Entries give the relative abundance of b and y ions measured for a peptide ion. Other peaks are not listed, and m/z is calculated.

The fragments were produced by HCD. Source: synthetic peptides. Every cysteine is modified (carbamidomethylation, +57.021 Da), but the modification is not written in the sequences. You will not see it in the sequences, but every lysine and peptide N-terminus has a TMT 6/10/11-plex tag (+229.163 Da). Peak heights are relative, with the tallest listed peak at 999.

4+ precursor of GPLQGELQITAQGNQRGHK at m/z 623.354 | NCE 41
Peak: 287.19 / 190 b1
Peak: 376.28 / 460 y1
Peak: 384.24 / 70 b2
Peak: 484.78 / 50 y6^2+
Peak: 497.33 / 519 b3
Peak: 513.29 / 210 y7^2+
Peak: 570.36 / 110 y3
Peak: 577.32 / 280 y8^2+
Peak: 612.84 / 370 y9^2+
Peak: 625.39 / 420 b4
Peak: 663.37 / 999 y10^2+
Peak: 682.41 / 370 b5
Peak: 719.91 / 519 y11^2+
Peak: 783.94 / 250 y12^2+
Peak: 811.45 / 779 b6
Peak: 840.48 / 80 y13^2+
Peak: 924.54 / 160 b7
Peak: 968.56 / 110 y6
Peak: 1052.59 / 150 b8

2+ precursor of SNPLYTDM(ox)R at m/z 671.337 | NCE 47
Peak: 175.12 / 548 y1
Peak: 317.20 / 411 b1
Peak: 322.15 / 137 y2
Peak: 431.25 / 999 b2
Peak: 528.30 / 215 b3
Peak: 641.38 / 255 b4
Peak: 804.45 / 59 b5
Peak: 1020.52 / 39 b7

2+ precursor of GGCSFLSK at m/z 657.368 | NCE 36
Peak: 287.19 / 130 b1
Peak: 344.21 / 130 b2
Peak: 376.28 / 999 y1
Peak: 463.31 / 959 y2
Peak: 504.24 / 140 b3
Peak: 576.39 / 480 y3
Peak: 591.28 / 450 b4
Peak: 723.46 / 320 y4
Peak: 738.34 / 719 b5
Peak: 810.49 / 170 y5
Peak: 851.43 / 719 b6
Peak: 938.46 / 410 b7
Peak: 1027.54 / 170 y7

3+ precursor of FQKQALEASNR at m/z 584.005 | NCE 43
Peak: 175.12 / 999 y1
Peak: 289.16 / 130 y2
Peak: 376.19 / 140 y3
Peak: 377.24 / 460 b1
Peak: 431.78 / 390 b3^2+
Peak: 447.23 / 789 y4
Peak: 495.81 / 689 b4^2+
Peak: 505.30 / 320 b2
Peak: 531.33 / 839 b5^2+
Peak: 576.27 / 210 y5
Peak: 587.87 / 420 b6^2+
Peak: 623.36 / 120 y9^2+
Peak: 652.39 / 460 b7^2+
Peak: 687.39 / 150 y10^2+
Peak: 687.91 / 190 b8^2+
Peak: 689.36 / 200 y6
Peak: 731.43 / 40 b9^2+
Peak: 760.39 / 250 y7
Peak: 788.45 / 170 b10^2+
Peak: 888.45 / 160 y8
Peak: 990.61 / 20 b4

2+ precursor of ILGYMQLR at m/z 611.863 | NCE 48
Peak: 175.12 / 889 y1
Peak: 288.20 / 110 y2
Peak: 343.25 / 669 b1
Peak: 416.26 / 70 y3
Peak: 456.34 / 320 b2
Peak: 513.36 / 999 b3
Peak: 547.30 / 80 y4
Peak: 676.42 / 659 b4
Peak: 710.37 / 20 y5
Peak: 767.39 / 140 y6
Peak: 807.46 / 150 b5
Peak: 880.47 / 180 y7
Peak: 935.52 / 30 b6